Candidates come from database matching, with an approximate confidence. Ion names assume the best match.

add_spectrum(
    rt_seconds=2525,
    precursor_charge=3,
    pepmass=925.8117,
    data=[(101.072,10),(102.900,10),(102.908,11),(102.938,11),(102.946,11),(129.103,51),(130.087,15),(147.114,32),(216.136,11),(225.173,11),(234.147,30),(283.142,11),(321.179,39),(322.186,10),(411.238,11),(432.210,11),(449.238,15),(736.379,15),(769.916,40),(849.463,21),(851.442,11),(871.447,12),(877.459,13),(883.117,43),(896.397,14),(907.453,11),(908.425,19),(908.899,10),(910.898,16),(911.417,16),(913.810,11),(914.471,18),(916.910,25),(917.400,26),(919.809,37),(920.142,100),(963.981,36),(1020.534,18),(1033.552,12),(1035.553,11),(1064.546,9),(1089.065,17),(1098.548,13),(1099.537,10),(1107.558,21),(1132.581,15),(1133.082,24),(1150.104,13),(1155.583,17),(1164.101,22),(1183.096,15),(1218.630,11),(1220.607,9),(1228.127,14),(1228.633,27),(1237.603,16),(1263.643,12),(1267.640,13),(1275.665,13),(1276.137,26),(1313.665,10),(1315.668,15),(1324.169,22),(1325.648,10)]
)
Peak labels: y1 +K at 147.114; y2 +S at 234.147; y3 +S at 321.179; y4 +Q at 449.238; y10 at 1033.552; y14++ at 769.916; y18++ at 1020.534; y19++ +H at 1089.065; y20++ +S at 1132.581; y21++ +T at 1183.096; y22++ +A at 1218.630; y24++ +PN at 1324.169; y24+++ at 883.117; b4 at 411.238; b7 +TSH at 736.379; b8 +I at 849.463; b9 +W at 1035.553; b11 +SD at 1237.603; b17++ at 963.981; b20++ +SLS at 1107.558; b21++ +I at 1164.101; b22++ +Q at 1228.127; y1-H2O at 129.103; y1-NH3 at 130.087; y2-H2O at 216.136; y4-NH3 at 432.210; b3-H2O at 322.186; b20-H2O++ at 1098.548; b21-NH3++ at 1155.583; precursor-H2O+++ at 919.809; precursor-NH3+++ at 920.142; int PNA at 283.142; immonium Q at 101.072; y20++ isotope at 1133.082; b22++ isotope at 1228.633
Candidates, best first:
1. KPNATSHIWSDFTTRPSSLSIQSSK (prob. 99%)
Chemical formula: C121H191N35O40; Calculated monoisotopic mass: 2774.3988 Da; Mass error: +5.2 ppm; Cleavages seen: 16 of 24; Taxon: Saccharomyces cerevisiae; Residues whose order the peaks leave open: P2-N3, S10-D11, F12-R15, P16-S17, S18-S20

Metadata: The sample was sourced from Saccharomyces cerevisiae. Conditions of this sample: material: mitochondria; genotype: fmp40 deletion; method: Orbitrap Exploris 480, DDA positive mode. The peptides result from digestion with trypsin. The method of fragmentation was HCD.